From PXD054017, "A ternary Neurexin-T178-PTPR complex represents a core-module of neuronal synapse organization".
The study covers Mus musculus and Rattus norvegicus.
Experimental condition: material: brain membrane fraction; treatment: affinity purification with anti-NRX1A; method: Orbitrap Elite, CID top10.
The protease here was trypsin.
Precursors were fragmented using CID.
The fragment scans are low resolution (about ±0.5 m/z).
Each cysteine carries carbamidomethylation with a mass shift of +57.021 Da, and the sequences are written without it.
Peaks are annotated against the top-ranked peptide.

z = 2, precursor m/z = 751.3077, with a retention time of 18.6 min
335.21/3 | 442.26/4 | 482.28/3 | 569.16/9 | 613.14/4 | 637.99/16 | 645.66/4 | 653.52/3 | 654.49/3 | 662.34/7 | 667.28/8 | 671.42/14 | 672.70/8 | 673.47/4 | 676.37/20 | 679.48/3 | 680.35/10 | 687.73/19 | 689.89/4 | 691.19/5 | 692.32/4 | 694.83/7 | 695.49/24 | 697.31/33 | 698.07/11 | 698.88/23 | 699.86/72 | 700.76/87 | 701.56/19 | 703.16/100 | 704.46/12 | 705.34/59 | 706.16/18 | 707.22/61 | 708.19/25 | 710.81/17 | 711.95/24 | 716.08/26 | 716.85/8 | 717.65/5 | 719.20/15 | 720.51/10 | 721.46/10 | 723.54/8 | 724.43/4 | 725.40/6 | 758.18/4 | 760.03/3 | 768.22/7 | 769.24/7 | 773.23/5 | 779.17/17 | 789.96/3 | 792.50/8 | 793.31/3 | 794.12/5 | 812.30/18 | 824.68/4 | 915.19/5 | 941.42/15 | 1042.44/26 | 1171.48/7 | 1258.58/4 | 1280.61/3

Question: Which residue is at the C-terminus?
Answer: Lysine, K.

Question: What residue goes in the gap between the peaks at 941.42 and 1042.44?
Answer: Between the peaks lies a gap of 101.02, matching threonine (T), for which the residue mass is 101.05.

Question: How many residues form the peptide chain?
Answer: 14 amino acid residues.

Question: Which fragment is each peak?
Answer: {"y3": 335.21, "y4": 482.28, "y5": 569.16, "y6": 697.31, "y7": 812.30, "y8": 941.42, "y9": 1042.44, "y10": 1171.48, "y11": 1258.58, "y13^2+": 716.08, "y12-H2O^2+": 671.42, "b5-H2O": 442.26, "b12-H2O": 1280.61, "a7": 662.34, "y12^2+ or y6-NH3": 680.35}

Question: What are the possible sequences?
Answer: AATSETEDQSM(+15.99)MGK - good; or AATSETEDQSMM(+15.99)GK - speculative
These differ only in where the modification sits.

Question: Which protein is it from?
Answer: Potassium voltage-gated channel subfamily KQT member 3 (Kcnq3, Q8K3F6, Mus musculus), residues 609 to 622 (not unique: other genes encoding it, 1).

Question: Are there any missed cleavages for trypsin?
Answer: No, none.